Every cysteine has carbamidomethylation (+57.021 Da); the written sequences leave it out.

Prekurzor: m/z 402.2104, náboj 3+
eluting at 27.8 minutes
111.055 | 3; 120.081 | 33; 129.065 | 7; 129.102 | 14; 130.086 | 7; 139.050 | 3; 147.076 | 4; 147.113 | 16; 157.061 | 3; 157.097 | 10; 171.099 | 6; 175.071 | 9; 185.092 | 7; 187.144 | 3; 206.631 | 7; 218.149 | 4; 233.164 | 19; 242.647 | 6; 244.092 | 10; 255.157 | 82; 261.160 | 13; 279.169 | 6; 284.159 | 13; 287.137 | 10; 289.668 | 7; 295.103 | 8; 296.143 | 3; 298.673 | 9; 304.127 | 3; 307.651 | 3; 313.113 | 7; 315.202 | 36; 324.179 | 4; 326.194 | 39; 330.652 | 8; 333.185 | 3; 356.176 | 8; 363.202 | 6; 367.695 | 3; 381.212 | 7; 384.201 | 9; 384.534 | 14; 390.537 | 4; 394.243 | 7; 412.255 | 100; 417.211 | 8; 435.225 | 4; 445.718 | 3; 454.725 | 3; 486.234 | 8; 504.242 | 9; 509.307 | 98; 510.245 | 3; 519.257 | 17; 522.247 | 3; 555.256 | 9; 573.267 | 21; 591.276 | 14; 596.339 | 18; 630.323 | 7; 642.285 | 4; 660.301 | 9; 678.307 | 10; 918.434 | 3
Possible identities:
1. LFSSSSSPPPAK (prob. 0.99)
Mass error: -3.5 ppm | Explained intensity: 67% | Protein match: C-Jun-amino-terminal kinase-interacting protein 3 (MAPK8IP3, Q9UPT6) | Location: 579-590 | Organism: Homo sapiens | Neutral mass: 1203.609 Da
Peak labels: 412.255 -> y4, 509.307 -> y5, 255.157 -> y5++, 315.202 -> y3, 120.081 -> imm. F, 233.164 -> a2, 596.339 -> y6, 147.113 -> y1, 129.102 -> y1-H2O, 591.276 -> b6-H2O, 261.160 -> b2, 678.307 -> b7-H2O, 157.097 -> internal-SP-CO, 298.673 -> y6++, 504.242 -> b5-H2O, 175.071 -> internal-SS, 417.211 -> b4-H2O, 394.243 -> y4-H2O, 185.092 -> internal-SP, 289.668 -> y6-H2O++, 130.086 -> y1-NH3, 206.631 -> y4++, 363.202 -> internal-PPPA, 435.225 -> b4, 147.076 -> internal-SS-CO, 218.149 -> y2, 157.061 -> internal-SS-H2O, 333.185 -> y7-H2O++

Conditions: Sample species: Homo sapiens. The protease here was trypsin. How were the ions fragmented? By HCD.